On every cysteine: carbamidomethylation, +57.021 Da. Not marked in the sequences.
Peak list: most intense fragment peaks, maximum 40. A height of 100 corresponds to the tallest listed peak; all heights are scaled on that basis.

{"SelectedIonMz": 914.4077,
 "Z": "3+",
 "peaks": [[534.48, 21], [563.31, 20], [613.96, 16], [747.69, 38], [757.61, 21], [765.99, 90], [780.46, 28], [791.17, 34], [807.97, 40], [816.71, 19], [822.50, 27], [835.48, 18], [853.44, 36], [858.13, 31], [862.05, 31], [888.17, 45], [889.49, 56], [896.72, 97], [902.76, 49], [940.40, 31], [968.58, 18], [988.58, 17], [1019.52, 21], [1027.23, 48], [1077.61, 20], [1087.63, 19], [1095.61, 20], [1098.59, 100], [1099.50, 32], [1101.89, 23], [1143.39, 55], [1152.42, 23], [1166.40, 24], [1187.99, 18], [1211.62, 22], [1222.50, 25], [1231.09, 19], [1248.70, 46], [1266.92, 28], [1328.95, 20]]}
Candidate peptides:
#1 QSLMGGGFQIDNPNAIASCGCGSSFR(+10.01) (prob. 90%)
PTMs: a heavy SILAC label on R26
Calculated mass: 2740.2031 Da
Explained intensity: 42%
Bond coverage: 8 of 25
Stretches of unproven order: Q1-I10, D11-N12, P13-A15, G20-C21, G22-R26
Peak annotations: 1098.59 is y10 | 765.99 is b15 2+ | 889.49 is b9-NH3 | 1248.70 is b12 | 747.69 is y14 2+ | 1099.50 is y10 isotope | 862.05 is y16 2+ | 858.13 is b17 2+ | 940.40 is y8 | 780.46 is y7 | 822.50 is b16 2+ | 1211.62 is y11 | 1019.52 is b10 | 563.31 is y5

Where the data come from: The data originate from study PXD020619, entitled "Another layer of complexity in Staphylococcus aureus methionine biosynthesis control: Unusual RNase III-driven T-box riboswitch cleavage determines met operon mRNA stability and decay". This sample is of Staphylococcus aureus subsp. aureus str. Newman origin. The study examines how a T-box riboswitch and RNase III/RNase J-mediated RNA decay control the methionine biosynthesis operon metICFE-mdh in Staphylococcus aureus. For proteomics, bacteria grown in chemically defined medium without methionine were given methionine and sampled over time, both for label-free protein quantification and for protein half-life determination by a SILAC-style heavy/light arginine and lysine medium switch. The sample: strain: Newman; material: cells; medium: chemically defined medium without methionine; treatment: methionine addition after methionine deprivation; dose: 10 mM methionine. Proteins were proteolysed with trypsin. MS2 resolution: low (0.5 m/z tolerance).